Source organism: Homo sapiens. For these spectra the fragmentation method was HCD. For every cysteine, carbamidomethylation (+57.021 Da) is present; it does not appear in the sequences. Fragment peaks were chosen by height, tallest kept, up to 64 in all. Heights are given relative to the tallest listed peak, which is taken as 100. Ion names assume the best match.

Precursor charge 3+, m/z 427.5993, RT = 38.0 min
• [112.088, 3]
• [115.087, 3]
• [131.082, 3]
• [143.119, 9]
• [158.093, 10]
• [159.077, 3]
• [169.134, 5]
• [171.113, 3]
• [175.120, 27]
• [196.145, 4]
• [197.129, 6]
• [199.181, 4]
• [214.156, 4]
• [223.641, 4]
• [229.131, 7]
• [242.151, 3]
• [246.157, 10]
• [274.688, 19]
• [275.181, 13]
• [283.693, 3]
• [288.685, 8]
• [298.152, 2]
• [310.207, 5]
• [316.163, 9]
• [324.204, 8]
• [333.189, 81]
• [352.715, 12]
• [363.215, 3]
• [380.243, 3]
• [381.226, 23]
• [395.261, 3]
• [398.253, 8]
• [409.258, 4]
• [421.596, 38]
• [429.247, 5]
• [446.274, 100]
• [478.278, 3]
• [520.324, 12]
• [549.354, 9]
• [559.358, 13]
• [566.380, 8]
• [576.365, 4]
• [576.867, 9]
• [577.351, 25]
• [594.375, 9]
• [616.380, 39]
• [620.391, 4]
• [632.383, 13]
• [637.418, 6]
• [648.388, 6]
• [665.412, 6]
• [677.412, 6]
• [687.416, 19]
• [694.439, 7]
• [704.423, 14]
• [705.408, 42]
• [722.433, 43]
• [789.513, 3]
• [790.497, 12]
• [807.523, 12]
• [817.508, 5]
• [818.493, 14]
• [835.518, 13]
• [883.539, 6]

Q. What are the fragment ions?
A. 175.120 is y1 +R; 246.157 is y2 +A; 333.189 is y3 +S; 446.274 is y4 +L; 223.641 is y4++; 559.358 is y5 +L; 616.380 is y6 +G; 687.416 is y7 +A; 883.539 is y9 +PV; 520.324 is y10++ +R; 576.867 is y11++ +L; 242.151 is b2 +QL; 398.253 is b3 +R; 594.375 is b5 +PV; 665.412 is b6 +A; 722.433 is b7 +G; 835.518 is b8 +L; 158.093 is y1-NH3; 229.131 is y2-NH3; 316.163 is y3-NH3; 429.247 is y4-NH3; 380.243 is b3-H2O; 381.226 is b3-NH3; 478.278 is b4-NH3; 576.365 is b5-H2O; 577.351 is b5-NH3; 288.685 is b5-H2O++; 648.388 is b6-NH3; 324.204 is b6-H2O++; 704.423 is b7-H2O; 705.408 is b7-NH3; 352.715 is b7-H2O++; 817.508 is b8-H2O; 818.493 is b8-NH3; 409.258 is b8-H2O++; 214.156 is a2; 566.380 is a5; 637.418 is a6; 694.439 is a7; 807.523 is a8; 421.596 is precursor-H2O+++; 131.082 is int(SA-CO); 143.119 is int(VA-CO); 159.077 is int(SA); 169.134 is int(PV-CO); 171.113 is int(VA); 197.129 is int(PV); 112.088 is R-NH3 immonium

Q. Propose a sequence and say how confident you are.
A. QLRPVAGLLSAR
Chance of being right: 99%